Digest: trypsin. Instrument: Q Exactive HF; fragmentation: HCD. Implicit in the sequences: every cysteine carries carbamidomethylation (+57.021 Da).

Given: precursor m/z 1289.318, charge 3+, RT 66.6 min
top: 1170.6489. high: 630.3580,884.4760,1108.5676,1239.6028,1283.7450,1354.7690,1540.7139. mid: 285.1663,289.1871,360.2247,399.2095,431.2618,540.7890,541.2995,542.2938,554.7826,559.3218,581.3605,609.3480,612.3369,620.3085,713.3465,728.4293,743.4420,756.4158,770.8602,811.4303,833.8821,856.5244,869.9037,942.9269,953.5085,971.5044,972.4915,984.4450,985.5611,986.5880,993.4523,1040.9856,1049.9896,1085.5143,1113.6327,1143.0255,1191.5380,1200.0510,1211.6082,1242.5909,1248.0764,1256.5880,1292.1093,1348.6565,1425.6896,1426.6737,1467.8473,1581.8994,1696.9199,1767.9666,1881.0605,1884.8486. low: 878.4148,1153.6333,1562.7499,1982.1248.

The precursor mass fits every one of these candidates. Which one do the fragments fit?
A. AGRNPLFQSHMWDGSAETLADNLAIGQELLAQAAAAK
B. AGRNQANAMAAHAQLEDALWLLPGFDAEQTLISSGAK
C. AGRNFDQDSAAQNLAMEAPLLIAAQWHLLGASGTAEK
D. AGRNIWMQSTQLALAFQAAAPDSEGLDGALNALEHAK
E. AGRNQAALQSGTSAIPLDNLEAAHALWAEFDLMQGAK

A, namely AGRNPLFQSHMWDGSAETLADNLAIGQELLAQAAAAK.

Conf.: 0.99
Ions assigned:
- b3, 285.1663
- y3, 289.1871
- y4, 360.2247
- b4, 399.2095
- y5, 431.2618
- y6-17, 542.2938
- b10(2+), 554.7826
- y6, 559.3218
- b6, 609.3480
- b11(2+), 620.3085
- y7, 630.3580
- b12(2+), 713.3465
- y8, 743.4420
- b7, 756.4158
- b13(2+), 770.8602
- b15-18(2+), 833.8821
- y9, 856.5244
- b16-17(2+), 869.9037
- b16(2+), 878.4148
- b8, 884.4760
- b17(2+), 942.9269
- b9-18, 953.5085
- b9, 971.5044
- b18-18(2+), 984.4450
- y10, 985.5611
- b18(2+), 993.4523
- b19-18(2+), 1040.9856
- b19(2+), 1049.9896
- b20(2+), 1085.5143
- b10, 1108.5676
- y11, 1113.6327
- b21(2+), 1143.0255
- y12-17, 1153.6333
- y12, 1170.6489
- b22-17(2+), 1191.5380
- b22(2+), 1200.0510
- a11, 1211.6082
- b11, 1239.6028
- b23-17(2+), 1248.0764
- b23(2+), 1256.5880
- y13, 1283.7450
- b24(2+), 1292.1093
- b25(2+), 1348.6565
- y14, 1354.7690
- b12, 1425.6896
- y15, 1467.8473
- b13, 1540.7139
- y16, 1581.8994
- y17, 1696.9199
- y18, 1767.9666
- y19, 1881.0605
- b17, 1884.8486